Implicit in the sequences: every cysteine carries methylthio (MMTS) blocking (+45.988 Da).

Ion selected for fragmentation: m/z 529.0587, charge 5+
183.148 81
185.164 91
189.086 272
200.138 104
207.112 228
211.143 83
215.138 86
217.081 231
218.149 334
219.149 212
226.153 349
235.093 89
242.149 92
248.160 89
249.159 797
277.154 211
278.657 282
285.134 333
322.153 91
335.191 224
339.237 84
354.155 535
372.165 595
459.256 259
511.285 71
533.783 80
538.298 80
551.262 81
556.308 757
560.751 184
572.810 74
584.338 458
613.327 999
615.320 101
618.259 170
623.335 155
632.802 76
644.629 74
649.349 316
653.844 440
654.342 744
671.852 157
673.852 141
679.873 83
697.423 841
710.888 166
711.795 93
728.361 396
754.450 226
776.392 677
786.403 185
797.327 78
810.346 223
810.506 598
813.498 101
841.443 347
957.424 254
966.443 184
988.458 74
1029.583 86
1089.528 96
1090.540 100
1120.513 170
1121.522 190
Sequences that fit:
1) ISFHPKPLKGDWN(deam)GAGCHTNVSTK	fairly high, 90%
Molecular formula: C116H177N33O34S2
Theoretical neutral mass: 2640.2577 Da
Error: -0.2 ppm
Matched intensity: 11%
Bonds covered: 8 of 23
Protein match: Glutamine synthetase (GLN1, P32288)
Taxon: Saccharomyces cerevisiae
Neutral mass: 2640.257 Da
Assignments: 248.16 is y2+ +TK, 335.19 is y3+ +S, 649.35 is y6+ +TNV, 786.40 is y7+ +H, 560.75 is y11++, 618.26 is y12++ +N(deam), 797.33 is y15++ +GDW, 966.44 is y18++ +PLK, 644.63 is y18+++, 957.42 is y18-H2O++, 988.46 is b18-NH3++

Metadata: In terms of species, the sample is from Saccharomyces cerevisiae. Sample details: material: whole cell lysate, affinity pulldown eluate; medium: YPD; time: mid-exponential phase. The protease here was trypsin. Instrument: Q Exactive.